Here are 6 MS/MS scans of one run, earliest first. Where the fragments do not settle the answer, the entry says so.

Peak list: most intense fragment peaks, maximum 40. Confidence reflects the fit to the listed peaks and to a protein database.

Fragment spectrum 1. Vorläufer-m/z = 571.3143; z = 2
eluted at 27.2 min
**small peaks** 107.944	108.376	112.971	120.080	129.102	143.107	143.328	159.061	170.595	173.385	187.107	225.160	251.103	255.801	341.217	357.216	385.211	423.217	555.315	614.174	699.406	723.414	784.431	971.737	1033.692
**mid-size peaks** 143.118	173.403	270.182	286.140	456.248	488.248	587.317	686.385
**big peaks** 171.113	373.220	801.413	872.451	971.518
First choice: AVVADVVN(deam)PTR (firm, 99%)
Explained peaks: 143.118 (a2); 171.113 (b2); 270.182 (b3); 286.140 (VAD internal); 341.217 (b4); 373.220 (y3); 385.211 (VVAD internal); 456.248 (b5); 488.248 (y4); 555.315 (b6); 587.317 (y5); 686.385 (y6); 801.413 (y7); 872.451 (y8); 971.518 (y9)

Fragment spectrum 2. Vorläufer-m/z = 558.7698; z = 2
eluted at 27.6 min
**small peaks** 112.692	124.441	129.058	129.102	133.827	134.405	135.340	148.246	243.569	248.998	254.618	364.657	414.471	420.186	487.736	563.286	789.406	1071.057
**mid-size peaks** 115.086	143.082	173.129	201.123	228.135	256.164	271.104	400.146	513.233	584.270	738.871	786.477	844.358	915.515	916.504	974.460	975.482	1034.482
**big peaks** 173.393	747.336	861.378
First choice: AAINYALEHD (firm, 99%)
Explained peaks: 115.086 (a2); 143.082 (b2); 228.135 (IN internal); 256.164 (b3); 271.104 (y2); 400.146 (y3); 487.736 (y8^2); 513.233 (y4); 584.270 (y5); 747.336 (y6); 844.358 (y7-17); 861.378 (y7); 974.460 (y8)

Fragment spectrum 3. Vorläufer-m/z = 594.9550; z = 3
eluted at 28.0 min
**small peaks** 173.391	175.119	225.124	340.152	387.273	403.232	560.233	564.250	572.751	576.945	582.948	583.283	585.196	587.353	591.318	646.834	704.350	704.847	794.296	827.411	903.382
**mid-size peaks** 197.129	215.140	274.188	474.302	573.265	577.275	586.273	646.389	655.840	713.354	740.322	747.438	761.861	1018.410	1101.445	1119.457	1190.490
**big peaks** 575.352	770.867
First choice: EIDDERYDTATSLVR (firm, 99%)
Explained peaks: 175.119 (y1); 215.140 (a2); 225.124 (b2-18); 274.188 (y2); 340.152 (b3-18); 387.273 (y3); 474.302 (y4); 560.233 (b9-18^2); 575.352 (y5); 591.318 (y10^2); 646.389 (y6); 646.834 (y11-18^2); 655.840 (y11^2); 704.350 (y12-18^2); 704.847 (y12-17^2); 713.354 (y12^2); 740.322 (b6-18); 747.438 (y7); 761.861 (y13-18^2); 770.867 (y13^2); 827.411 (y14^2); 903.382 (b7-18); 1018.410 (b8-18); 1119.457 (b9-18); 1190.490 (b10-18)

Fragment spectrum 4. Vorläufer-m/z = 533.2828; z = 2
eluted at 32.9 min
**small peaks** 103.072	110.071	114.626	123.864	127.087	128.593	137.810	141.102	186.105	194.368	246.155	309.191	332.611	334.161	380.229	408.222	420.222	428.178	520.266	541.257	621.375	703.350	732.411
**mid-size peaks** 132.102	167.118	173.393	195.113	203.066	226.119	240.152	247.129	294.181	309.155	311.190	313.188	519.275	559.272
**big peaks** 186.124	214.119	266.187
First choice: AKYGAQISDL (fair, 80%)
Explained peaks: 132.102 (y1); 247.129 (y2); 334.161 (y3); 420.222 (b4); 703.350 (y7); 732.411 (b7)

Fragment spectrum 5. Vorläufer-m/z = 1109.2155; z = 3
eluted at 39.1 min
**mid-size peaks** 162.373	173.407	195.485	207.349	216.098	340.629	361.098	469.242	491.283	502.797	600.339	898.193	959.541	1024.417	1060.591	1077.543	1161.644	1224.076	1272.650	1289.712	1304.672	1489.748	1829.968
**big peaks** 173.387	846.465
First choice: TNISAIEAYNNLNATNNAM(ox)QTTINQLSSGLK (good, 90%)
Explained peaks: 216.098 (b2); 469.242 (b5-18); 491.283 (y5); 600.339 (b6); 846.465 (y8); 959.541 (y9); 1060.591 (y10); 1161.644 (y11); 1289.712 (y12); 1304.672 (b12); 1489.748 (b14)

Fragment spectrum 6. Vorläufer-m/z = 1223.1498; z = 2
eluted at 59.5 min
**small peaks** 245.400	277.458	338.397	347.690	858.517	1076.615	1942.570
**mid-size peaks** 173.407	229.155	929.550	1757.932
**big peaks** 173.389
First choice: VLLQLYQAFVEGDADLVEVNPL (tentative, 60%)
Explained peaks: 229.155 (y2); 858.517 (b7); 929.550 (b8); 1076.615 (b9); 1757.932 (b16-18)

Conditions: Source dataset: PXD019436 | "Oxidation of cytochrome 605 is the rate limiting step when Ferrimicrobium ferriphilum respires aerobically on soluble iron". Taxonomy: Ferrimicrobium acidiphilum DSM 19497. Sample conditions: run type: fraction series; strain: DSM 19497; material: cells; fraction: basic reverse phase fraction 05. Cleavage enzyme: trypsin. The instrument was Orbitrap Fusion, and the fragmentation method was HCD.